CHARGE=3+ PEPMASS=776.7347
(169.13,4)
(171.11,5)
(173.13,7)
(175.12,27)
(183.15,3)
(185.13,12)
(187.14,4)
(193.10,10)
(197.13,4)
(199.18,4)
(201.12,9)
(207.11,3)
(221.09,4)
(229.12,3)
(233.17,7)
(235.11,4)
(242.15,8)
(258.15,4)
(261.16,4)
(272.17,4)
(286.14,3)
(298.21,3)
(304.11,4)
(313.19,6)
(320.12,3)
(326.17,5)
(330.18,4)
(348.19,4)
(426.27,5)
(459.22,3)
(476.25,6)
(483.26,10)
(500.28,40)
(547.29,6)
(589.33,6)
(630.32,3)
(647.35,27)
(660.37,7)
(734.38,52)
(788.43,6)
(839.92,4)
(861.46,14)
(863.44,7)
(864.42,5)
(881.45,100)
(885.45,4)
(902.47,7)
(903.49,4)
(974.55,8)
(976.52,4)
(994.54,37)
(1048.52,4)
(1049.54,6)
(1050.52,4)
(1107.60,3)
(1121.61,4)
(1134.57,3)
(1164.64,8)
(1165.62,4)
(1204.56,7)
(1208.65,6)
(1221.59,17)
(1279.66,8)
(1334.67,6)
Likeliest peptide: IALQYAQNFDGLIFSFPLDR
Est. probability: 90%
PTMs: none
Chemical formula: C110H162N26O30
Calculated mass: 2327.1950 Da
Error: -5.5 ppm
Explained intensity: 80%
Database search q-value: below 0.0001
Precursor neutral mass: 2327.182 Da
Fragment annotation:
GL internal	171.11
y1+	175.12
b2+	185.13
LD-CO internal	201.12
YA-CO internal	207.11
LD internal	229.12
IF-CO internal	233.17
YA internal	235.11
LQ internal	242.15
IF internal	261.16
DGL internal	286.14
b3+	298.21
ALQ internal	313.19
FDG internal	320.12
PLD internal	326.17
IFS-H2O internal	330.18
IFS internal	348.19
b4+	426.27
ALQY internal	476.25
y4-NH3+	483.26
y4+	500.28
b5+	589.33
y5-NH3+	630.32
y5+	647.35
b6+	660.37
y6+	734.38
b7+	788.43
y7-H2O+	863.44
y7-NH3+	864.42
y7+	881.45
b8-NH3+	885.45
b8+	902.47
y8-H2O+	976.52
y8+	994.54
b9+	1049.54
y10+	1164.64
b11-NH3+	1204.56
b11+	1221.59
y11+	1279.66
b12+	1334.67

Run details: The biological source of the sample is Maribacter sp. MAR_2009_72. The sample: strain: MAR_2009_72 (DSM 29384); material: cells; medium: HaHa_100V with 0.3 g/L casamino acids; treatment: galactose; dose: 2 g/L; time: harvest at OD600 0.25. Peptides were produced with trypsin as the protease. Instrument = Q Exactive HF; fragmentation = HCD.